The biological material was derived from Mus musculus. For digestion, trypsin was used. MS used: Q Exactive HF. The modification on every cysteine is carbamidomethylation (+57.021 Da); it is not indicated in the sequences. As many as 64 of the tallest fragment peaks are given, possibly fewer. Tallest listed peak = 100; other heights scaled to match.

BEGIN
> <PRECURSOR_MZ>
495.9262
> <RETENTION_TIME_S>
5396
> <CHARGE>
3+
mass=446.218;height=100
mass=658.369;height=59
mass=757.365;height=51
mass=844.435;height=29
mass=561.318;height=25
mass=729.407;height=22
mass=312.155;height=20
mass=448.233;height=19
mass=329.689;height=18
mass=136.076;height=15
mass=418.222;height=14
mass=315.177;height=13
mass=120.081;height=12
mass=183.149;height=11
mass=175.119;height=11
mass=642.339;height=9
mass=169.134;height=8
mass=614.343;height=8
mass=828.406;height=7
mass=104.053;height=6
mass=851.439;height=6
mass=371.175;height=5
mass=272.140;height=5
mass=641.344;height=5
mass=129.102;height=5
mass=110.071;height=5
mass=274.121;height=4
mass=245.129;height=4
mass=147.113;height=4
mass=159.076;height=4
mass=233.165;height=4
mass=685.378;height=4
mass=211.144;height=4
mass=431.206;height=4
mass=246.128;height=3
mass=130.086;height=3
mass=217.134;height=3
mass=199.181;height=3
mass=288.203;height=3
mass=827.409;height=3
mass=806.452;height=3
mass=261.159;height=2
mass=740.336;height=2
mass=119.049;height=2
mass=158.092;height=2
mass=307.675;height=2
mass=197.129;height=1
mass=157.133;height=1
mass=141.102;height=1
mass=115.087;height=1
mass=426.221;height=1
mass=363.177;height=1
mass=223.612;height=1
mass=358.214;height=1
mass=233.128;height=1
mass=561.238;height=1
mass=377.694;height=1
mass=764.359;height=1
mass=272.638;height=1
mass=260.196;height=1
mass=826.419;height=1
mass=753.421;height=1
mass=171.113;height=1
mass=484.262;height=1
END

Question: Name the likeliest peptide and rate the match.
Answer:
#1 RSAMPVDAPLCLR, 99%

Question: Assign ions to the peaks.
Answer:
* 104.053 = immonium M
* 158.092 = b3++
* 159.076 = internal SA
* 169.134 = internal PV-CO
* 175.119 = y1
* 183.149 = internal PL-CO
* 197.129 = internal PV
* 211.144 = internal PL
* 223.612 = b4++
* 246.128 = internal LC-CO
* 272.140 = b5++
* 274.121 = internal LC
* 288.203 = y2
* 312.155 = internal PVD
* 315.177 = b3
* 329.689 = y5++
* 371.175 = internal PLC
* 418.222 = a4
* 431.206 = y3-NH3
* 446.218 = b4
* 448.233 = y3
* 484.262 = internal PLCL
* 561.318 = y4
* 614.343 = a6
* 641.344 = y5-NH3
* 642.339 = b6
* 658.369 = y5
* 729.407 = y6
* 740.336 = b7-NH3
* 757.365 = b7
* 826.419 = y7-H2O
* 827.409 = y7-NH3
* 828.406 = b8
* 844.435 = y7

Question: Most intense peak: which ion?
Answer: You are looking at b4 at m/z 446.218, which corresponds to the first 4 residues (RSAM), charge 1+.